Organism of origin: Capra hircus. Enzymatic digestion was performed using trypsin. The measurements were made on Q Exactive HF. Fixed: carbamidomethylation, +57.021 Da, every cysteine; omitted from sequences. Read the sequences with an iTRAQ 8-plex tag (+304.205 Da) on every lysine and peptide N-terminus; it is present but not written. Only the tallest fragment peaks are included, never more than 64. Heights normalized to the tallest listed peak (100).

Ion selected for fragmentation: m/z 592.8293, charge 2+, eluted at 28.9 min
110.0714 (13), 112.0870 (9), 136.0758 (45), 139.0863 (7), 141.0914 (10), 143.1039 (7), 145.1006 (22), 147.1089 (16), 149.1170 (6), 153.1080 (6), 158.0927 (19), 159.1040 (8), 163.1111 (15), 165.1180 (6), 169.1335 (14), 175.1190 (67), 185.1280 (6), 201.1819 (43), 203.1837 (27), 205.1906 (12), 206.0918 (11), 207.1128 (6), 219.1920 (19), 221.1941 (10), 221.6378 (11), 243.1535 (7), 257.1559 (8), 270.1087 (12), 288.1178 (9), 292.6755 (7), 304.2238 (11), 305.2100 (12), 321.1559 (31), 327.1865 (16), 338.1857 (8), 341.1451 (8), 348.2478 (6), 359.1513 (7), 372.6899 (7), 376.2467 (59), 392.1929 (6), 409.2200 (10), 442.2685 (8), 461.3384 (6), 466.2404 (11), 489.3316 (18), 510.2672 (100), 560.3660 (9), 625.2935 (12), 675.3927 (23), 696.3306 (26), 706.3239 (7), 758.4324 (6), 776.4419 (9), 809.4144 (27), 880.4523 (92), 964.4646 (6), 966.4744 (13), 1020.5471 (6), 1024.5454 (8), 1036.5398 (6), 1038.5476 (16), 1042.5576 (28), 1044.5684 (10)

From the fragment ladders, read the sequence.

The precursor sits at m/z 592.8293 with charge 2+, so the neutral mass is 1183.644 Da.

y ladder (C-terminus first), start = water + proton (19.018):
y1 175.1190: +156.1012 = R
y2 338.1857: +163.0667 = Y
y3 409.2200: +71.0343 = A
y4 510.2672: +101.0472 = T
y5 625.2935: +115.0263 = D
y6 696.3306: +71.0371 = A
y7 809.4144: +113.0838 = L/I
Step from the final y ion to the whole peptide (MH+): 375.24 = A with the terminal +304.21

b series from the N-terminal end, starting value H+ (1.007):
b1 376.2467: +375.2394 = A with the terminal +304.21
b2 489.3316: +113.0849 = L/I
b3 560.3660: +71.0344 = A
b4 675.3927: +115.0267 = D
b5 776.4419: +101.0492 = T
Remaining mass between the last b ion and MH+ - H2O: 390.20 = an open gap

The spectrum is assigned to AIADTAYR, calculated mass 1183.650 Da. Note that the steps do not separate L from I.

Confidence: almost certain
Labelled peaks:
y1	175.1190
y2	338.1857
y3	409.2200
y4	510.2672
y5	625.2935
y6	696.3306
y7	809.4144
b1	376.2467
b2	489.3316
b3	560.3660
b4	675.3927
b5	776.4419
y1-NH3	158.0927
y2-NH3	321.1559
y3-NH3	392.1929
b5-H2O	758.4324
a2	461.3384
internal-IA	185.1280
internal-ADT-H2O	270.1087
internal-ADT	288.1178
Imm-R-NH3	112.0870
Imm-Y	136.0758
whole tag	305.2100